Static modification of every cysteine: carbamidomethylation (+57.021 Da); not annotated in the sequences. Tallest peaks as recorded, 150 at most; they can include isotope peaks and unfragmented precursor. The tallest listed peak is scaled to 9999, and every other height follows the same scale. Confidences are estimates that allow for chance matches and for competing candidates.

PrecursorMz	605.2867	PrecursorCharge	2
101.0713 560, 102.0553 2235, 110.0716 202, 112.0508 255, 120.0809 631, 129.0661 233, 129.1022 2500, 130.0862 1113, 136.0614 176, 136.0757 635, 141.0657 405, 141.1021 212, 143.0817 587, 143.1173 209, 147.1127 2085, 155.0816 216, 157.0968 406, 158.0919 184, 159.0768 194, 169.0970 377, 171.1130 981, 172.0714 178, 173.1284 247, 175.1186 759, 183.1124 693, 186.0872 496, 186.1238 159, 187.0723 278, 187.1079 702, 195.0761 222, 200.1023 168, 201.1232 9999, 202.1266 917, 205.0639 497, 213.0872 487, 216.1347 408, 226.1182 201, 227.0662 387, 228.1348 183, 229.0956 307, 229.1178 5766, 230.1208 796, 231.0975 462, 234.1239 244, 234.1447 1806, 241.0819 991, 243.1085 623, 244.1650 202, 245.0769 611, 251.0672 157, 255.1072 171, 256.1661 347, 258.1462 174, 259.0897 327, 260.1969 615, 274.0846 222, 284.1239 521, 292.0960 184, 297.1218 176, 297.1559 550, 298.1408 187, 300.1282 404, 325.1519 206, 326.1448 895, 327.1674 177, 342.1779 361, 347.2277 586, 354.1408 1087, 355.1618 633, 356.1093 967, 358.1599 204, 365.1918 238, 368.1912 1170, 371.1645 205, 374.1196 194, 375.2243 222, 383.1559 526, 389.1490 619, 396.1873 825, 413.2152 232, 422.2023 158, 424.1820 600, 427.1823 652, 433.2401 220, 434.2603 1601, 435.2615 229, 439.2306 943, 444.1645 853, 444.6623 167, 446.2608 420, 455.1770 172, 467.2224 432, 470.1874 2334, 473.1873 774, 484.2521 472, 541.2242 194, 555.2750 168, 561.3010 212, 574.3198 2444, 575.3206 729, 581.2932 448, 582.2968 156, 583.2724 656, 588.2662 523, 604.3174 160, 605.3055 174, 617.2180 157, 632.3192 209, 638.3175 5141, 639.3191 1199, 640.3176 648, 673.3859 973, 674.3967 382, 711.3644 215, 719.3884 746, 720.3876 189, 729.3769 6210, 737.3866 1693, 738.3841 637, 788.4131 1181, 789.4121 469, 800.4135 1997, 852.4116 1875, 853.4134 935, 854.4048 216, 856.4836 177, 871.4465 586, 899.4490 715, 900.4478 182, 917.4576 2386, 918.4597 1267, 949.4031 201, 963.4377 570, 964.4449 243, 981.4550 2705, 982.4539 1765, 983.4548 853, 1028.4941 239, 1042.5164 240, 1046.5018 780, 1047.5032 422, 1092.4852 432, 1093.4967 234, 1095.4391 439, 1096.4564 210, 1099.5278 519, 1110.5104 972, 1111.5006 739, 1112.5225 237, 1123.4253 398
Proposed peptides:
  VEEDVGM(ox)SLSK - secure
Formula: C49H84N12O21S | Calculated monoisotopic mass: 1208.5595 Da | Intensity explained: 58% | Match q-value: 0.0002 | Protein: Hyaluronan/mRNA-binding protein domain-containing protein (D9Q98_008216, A0A9D4TGA8) | Residues: 229-239 | Species: Chlorella vulgaris | Measured neutral mass: 1208.559 Da | Order taken from the database: V1-E2
Peaks accounted for:
m/z 102.0553: imm E
m/z 129.1022: y1-H2O
m/z 130.0862: y1-NH3
m/z 147.1127: y1
m/z 157.0968: VG internal
m/z 201.1232: a2
m/z 202.1266: a2+i
m/z 205.0639: GM(ox) internal
m/z 216.1347: y2-H2O
m/z 227.0662: ED-H2O internal
m/z 229.1178: b2
m/z 230.1208: b2+i
m/z 231.0975: EE-CO internal
m/z 234.1447: y2
m/z 241.0819: EE-H2O internal
m/z 245.0769: ED internal
m/z 259.0897: EE internal
m/z 274.0846: GM(ox)S-H2O internal
m/z 292.0960: GM(ox)S internal
m/z 347.2277: y3
m/z 356.1093: EED-H2O internal
m/z 358.1599: b3
m/z 374.1196: EED internal
m/z 434.2603: y4
m/z 435.2615: y4+i
m/z 455.1770: b4-H2O
m/z 473.1873: b4
m/z 574.3198: y6-CH4SO
m/z 575.3206: y6-CH4SO+i
m/z 581.2932: y5
m/z 582.2968: y5+i
m/z 638.3175: y6
m/z 639.3191: y6+i
m/z 640.3176: y6+2i
m/z 673.3859: y7-CH4SO
m/z 737.3866: y7
m/z 738.3841: y7+i
m/z 788.4131: y8-CH4SO
m/z 789.4121: y8-CH4SO+i
m/z 852.4116: y8
m/z 853.4134: y8+i
m/z 917.4576: y9-CH4SO
m/z 918.4597: y9-CH4SO+i
m/z 963.4377: y9-H2O
m/z 964.4449: y9-H2O+i
m/z 981.4550: y9
m/z 982.4539: y9+i
m/z 983.4548: y9+2i
m/z 1046.5018: y10-CH4SO
m/z 1047.5032: y10-CH4SO+i
m/z 1092.4852: y10-H2O
m/z 1093.4967: y10-H2O+i

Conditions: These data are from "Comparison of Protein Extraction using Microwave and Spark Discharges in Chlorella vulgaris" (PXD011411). Taxon: Chlorella vulgaris. Pellets bead-homogenised in TRIS/NaCl/TCEP buffer with CHAPS rinse; acetone precipitation, TCEP reduction, iodoacetamide alkylation, trypsin digestion, C18 stage-tip desalting; nano-LC reversed-phase C18 245 min gradient on Q Exactive, DDA Top10 HCD, label-free. Proteolytic enzyme: trypsin. Fragmentation by HCD; spectra measured on Q Exactive.